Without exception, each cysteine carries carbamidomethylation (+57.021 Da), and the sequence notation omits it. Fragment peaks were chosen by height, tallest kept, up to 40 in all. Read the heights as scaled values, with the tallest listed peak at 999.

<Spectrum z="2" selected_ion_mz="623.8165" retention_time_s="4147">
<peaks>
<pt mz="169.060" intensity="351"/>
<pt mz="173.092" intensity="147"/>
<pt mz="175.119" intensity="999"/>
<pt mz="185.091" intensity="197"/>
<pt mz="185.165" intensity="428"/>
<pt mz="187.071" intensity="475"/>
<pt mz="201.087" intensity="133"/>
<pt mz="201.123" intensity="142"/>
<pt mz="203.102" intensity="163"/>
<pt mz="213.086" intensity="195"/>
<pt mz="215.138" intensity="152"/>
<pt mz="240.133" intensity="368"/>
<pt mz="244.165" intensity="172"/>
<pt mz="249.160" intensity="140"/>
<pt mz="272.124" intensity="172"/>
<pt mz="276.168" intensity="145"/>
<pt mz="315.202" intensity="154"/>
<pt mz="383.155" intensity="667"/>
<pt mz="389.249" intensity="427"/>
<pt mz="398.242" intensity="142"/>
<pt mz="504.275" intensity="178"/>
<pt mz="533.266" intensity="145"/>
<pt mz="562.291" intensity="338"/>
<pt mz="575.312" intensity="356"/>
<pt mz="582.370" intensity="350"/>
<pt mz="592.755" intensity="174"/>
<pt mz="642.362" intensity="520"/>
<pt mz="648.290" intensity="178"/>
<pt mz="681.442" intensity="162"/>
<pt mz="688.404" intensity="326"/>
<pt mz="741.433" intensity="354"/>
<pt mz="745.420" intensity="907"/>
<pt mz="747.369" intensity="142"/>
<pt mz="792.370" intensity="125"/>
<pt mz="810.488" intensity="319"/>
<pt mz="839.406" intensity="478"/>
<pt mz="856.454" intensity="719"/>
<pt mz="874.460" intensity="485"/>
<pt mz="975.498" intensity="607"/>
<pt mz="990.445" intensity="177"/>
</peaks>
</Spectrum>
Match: AAETEGLADTLR (high, 99%)
Modified residues: none; Molecular formula: C51H87N15O21; Calculated monoisotopic mass: 1245.6201 Da; Precursor mass error: -1.3 ppm; Explained intensity: 50%; Bond coverage: 8 of 11; Protein match: Benzoate-coenzyme A ligase (badA-1, Q5LM67); Residues: 459-470; Species: Ruegeria pomeroyi
Marked peaks:
  175.119 y1
  745.420 y7
  856.454 y8-H2O
  975.498 y9
  874.460 y8
  187.071 internal EG
  389.249 y3
  575.312 y5
  169.060 internal EG-H2O
  688.404 y6
  504.275 y4
  272.124 b3
  215.138 internal TL
  173.092 internal AE-CO
  201.087 internal AE

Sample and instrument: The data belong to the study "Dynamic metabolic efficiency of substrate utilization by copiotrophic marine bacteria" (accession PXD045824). The study's record names Alteromonas macleodii and Ruegeria pomeroyi DSS-3. Conditions of this sample: strain: DSS-3; material: cells; medium: acetate. Proteolysis: trypsin. Note that the instrument was Orbitrap Fusion.